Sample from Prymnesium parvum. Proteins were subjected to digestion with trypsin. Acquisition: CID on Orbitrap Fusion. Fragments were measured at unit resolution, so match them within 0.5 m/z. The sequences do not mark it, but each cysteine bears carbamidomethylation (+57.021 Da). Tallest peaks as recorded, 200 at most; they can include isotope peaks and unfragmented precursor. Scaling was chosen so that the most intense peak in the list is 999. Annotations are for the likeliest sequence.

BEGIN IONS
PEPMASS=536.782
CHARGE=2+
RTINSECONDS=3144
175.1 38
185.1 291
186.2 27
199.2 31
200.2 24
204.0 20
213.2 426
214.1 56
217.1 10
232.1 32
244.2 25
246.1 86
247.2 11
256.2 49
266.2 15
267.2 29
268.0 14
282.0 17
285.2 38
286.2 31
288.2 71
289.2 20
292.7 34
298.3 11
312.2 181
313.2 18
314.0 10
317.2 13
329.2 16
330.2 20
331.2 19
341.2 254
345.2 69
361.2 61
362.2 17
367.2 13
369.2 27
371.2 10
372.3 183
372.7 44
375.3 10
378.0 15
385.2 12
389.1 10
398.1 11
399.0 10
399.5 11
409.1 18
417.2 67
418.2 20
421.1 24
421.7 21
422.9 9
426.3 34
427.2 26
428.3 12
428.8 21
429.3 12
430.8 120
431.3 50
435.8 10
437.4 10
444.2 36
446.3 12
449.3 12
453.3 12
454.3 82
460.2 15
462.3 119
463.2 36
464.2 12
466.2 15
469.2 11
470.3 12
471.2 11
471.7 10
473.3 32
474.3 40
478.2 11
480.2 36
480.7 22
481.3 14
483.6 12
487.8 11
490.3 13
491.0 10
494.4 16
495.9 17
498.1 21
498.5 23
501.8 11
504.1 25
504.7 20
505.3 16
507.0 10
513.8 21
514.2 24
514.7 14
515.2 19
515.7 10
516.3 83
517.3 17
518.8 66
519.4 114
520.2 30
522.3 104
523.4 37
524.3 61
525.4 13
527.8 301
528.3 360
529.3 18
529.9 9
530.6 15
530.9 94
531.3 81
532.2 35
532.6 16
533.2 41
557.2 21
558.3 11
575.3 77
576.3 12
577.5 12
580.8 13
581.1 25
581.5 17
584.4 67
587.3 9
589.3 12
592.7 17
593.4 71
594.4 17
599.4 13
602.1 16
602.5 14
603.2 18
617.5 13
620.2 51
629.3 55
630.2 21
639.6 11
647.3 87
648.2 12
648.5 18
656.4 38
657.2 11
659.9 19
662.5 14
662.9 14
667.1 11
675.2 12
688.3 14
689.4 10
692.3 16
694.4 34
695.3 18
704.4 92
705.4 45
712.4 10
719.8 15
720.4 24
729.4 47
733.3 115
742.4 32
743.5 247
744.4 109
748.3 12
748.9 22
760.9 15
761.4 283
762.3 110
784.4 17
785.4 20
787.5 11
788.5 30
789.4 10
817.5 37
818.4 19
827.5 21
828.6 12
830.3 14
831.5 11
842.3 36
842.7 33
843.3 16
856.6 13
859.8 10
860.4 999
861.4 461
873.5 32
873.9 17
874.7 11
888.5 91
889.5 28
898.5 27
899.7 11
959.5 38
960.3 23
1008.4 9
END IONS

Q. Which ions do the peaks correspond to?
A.
175.1  y1 +R
288.2  y2 +L
417.2  y3 +E
647.3  y5 +DD
761.4  y6 +N
860.4  y7 +V
430.8  y7^2
959.5  y8 +V
213.2  b2 +IV
312.2  b3 +V
426.3  b4 +N
656.4  b6 +DD
785.4  b7 +E
898.5  b8 +L
629.3  y5-18
372.3  y6-18^2
524.3  b5-17
185.1  a2
527.8  p-18^2
418.2  y3 13C
525.4  b5-17 13C
648.2  y5 13C
657.2  b6 13C
762.3  y6 13C
861.4  y7 13C
899.7  b8 13C
960.3  y8 13C

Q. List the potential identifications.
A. IVVNDDELR - 99%

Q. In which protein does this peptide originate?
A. Protein kinase domain-containing protein (AB1Y20_003162, A0AB34JDT4), residues 484 to 492.

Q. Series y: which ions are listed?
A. y1, y2, y3, y5, y6, y7 and y8.